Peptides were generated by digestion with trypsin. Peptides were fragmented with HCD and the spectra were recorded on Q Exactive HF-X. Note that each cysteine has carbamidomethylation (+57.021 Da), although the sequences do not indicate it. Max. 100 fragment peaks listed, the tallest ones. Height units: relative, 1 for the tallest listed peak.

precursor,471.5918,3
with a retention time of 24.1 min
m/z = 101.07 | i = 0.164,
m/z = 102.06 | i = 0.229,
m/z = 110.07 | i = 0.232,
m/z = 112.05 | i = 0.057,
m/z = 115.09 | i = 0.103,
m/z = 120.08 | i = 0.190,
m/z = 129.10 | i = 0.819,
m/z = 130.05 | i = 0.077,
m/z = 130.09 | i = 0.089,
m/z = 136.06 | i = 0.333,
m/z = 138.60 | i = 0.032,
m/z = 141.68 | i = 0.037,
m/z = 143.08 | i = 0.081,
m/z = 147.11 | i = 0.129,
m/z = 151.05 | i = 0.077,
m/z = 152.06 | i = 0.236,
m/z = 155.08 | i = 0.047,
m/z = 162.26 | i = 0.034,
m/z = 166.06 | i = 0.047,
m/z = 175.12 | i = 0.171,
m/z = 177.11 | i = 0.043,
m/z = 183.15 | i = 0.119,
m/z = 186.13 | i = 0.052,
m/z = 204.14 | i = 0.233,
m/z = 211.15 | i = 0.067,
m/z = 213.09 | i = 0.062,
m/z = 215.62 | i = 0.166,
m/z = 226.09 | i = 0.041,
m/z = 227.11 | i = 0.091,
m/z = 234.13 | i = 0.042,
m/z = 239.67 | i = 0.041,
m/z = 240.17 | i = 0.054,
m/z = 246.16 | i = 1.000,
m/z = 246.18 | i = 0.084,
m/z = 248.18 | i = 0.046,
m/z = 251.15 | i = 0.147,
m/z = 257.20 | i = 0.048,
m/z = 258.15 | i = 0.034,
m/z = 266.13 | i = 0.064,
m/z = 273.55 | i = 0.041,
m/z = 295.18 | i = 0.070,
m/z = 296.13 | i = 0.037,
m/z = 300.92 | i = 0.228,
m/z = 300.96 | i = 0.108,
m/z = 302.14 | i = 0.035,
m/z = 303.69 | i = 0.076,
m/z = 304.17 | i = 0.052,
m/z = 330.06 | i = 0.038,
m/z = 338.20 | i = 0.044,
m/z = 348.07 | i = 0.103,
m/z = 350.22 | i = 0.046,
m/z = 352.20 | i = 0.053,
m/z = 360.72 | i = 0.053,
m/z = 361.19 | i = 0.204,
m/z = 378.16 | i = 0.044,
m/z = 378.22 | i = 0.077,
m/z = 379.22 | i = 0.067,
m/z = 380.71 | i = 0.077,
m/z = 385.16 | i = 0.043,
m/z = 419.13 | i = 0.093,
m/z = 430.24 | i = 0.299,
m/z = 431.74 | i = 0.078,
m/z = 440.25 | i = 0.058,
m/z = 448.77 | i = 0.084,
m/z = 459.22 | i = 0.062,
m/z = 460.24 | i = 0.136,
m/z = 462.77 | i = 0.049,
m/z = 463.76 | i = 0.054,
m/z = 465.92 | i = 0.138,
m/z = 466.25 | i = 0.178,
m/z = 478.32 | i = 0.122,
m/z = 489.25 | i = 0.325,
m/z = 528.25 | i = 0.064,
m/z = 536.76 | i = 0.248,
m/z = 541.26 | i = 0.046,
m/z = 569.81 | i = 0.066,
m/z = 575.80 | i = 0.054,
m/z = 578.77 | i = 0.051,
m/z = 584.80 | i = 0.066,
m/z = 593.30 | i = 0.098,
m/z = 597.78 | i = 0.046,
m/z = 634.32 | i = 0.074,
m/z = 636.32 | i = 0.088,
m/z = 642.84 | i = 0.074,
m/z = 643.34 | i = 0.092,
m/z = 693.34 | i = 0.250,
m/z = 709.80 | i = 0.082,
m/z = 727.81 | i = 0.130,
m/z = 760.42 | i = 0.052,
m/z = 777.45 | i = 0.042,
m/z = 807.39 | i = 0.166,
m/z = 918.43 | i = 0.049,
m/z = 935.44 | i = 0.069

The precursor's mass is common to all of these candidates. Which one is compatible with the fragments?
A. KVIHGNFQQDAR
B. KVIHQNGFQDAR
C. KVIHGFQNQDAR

B = KVIHQNGFQDAR. Matched b and y fragment ions: 8 for A, 14 for B and 8 for C.

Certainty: 0.99
Peak assignments:
Q immonium	101.07
H immonium	110.07
F immonium	120.08
y1	175.12
b2-NH3	211.15
b4^2	239.67
y2	246.16
b5-NH3^2	295.18
b5^2	303.69
VIH internal	350.22
b6-NH3^2	352.20
b6^2	360.72
y3	361.19
IHQ internal	379.22
b7-NH3^2	380.71
y8-H2O^2	459.22
b8^2	462.77
precursor-NH3^3	465.92
precursor-NH3^3 isotope	466.25
b4	478.32
y4	489.25
y9-NH3^2	528.25
y9^2	536.76
b10-NH3^2	575.80
y10^2	593.30
y11-NH3^2	634.32
y5	636.32
y11^2	642.84
y11^2 isotope	643.34
y6	693.34
b7-NH3	760.42
b7	777.45
y7	807.39
y8	935.44